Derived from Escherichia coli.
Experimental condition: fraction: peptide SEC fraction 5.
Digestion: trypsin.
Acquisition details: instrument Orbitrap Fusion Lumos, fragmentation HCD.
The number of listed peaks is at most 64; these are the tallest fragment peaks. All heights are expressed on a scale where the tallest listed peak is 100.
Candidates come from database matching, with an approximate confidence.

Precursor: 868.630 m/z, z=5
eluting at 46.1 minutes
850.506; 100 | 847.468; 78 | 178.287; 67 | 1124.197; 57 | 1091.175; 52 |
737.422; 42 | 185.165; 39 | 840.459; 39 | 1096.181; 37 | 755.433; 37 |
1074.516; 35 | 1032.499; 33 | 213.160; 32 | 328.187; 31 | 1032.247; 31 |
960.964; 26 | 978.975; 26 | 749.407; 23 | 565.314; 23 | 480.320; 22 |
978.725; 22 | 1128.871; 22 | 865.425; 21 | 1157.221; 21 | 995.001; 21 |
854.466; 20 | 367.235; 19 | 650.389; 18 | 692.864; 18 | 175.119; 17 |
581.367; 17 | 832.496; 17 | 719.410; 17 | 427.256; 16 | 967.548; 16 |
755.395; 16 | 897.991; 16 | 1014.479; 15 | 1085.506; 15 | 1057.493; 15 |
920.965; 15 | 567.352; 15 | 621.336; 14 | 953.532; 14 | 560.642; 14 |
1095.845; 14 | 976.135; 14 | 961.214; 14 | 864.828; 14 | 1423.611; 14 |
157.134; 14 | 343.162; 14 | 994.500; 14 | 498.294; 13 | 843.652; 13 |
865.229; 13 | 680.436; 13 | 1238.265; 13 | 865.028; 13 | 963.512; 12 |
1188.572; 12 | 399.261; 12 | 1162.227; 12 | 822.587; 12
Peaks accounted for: 175.12 is y(1)+; 621.34 is y(11)++; 840.46 is y(15)++; 560.64 is y(15)+++; 213.16 is b(2)+; 328.19 is b(3)+; 427.26 is b(4)+; 498.29 is b(5)+; 854.47 is b(8)+; 953.53 is b(9)+; 185.17 is a(2)+; 399.26 is a(4)+; 865.03 is p-H2O^5; 865.23 is p-H2O^5 isotope; 865.43 is p-H2O^5 2nd isotope
Candidate: LVDVAQDLVVTEDDC(+71.04)GTHEGIMM(+15.99)TPVIEGGDVKEPLRDR 20% or LVDVAQDLVVTEDDC(+71.04)GTHEGIM(+15.99)MTPVIEGGDVKEPLRDR 15%
Observed mass: 4338.114 Da